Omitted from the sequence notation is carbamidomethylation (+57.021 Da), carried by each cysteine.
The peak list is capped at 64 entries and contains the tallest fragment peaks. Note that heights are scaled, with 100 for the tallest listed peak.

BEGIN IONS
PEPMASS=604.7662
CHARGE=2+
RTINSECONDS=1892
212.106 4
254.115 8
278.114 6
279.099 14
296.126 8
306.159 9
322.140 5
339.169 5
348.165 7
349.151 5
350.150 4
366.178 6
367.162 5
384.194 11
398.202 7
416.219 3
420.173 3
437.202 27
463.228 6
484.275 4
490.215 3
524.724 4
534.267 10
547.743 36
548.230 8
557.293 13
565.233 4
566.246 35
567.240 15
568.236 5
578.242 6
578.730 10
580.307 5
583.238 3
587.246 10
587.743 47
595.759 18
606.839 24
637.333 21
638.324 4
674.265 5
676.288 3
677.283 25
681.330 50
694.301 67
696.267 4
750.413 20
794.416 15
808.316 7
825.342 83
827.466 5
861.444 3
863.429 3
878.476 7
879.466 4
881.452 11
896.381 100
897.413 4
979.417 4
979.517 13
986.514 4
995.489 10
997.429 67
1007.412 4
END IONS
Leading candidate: NPTAMQEMMR 99%
Elemental formula: C47H81N15O16S3; Theoretical neutral mass: 1207.5148 Da; Precursor error: +2.5 ppm; Intensity explained: 56%; Backbone bonds with an ion: 8 of 9; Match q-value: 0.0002; Neutral mass: 1207.518 Da; Order not fixed by the main ion series: M9-R10
Marked peaks: 306.159 [y2 +MR], 437.202 [y3 +M], 566.246 [y4 +E], 694.301 [y5 +Q], 825.342 [y6 +M], 896.381 [y7 +A], 997.429 [y8 +T], 547.743 [y9++ +P], 212.106 [b2 +NP], 384.194 [b4 +TA], 420.173 [y3-NH3], 548.230 [y4-H2O], 676.288 [y5-H2O], 677.283 [y5-NH3], 808.316 [y6-NH3], 979.417 [y8-H2O], 490.215 [y8-H2O++], 296.126 [b3-NH3], 366.178 [b4-H2O], 367.162 [b4-NH3], 595.759 [p-H2O++]

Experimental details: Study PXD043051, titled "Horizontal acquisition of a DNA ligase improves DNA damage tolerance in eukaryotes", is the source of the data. Sample origin: Adineta vaga. Digested with trypsin. Spectra from timsTOF Pro.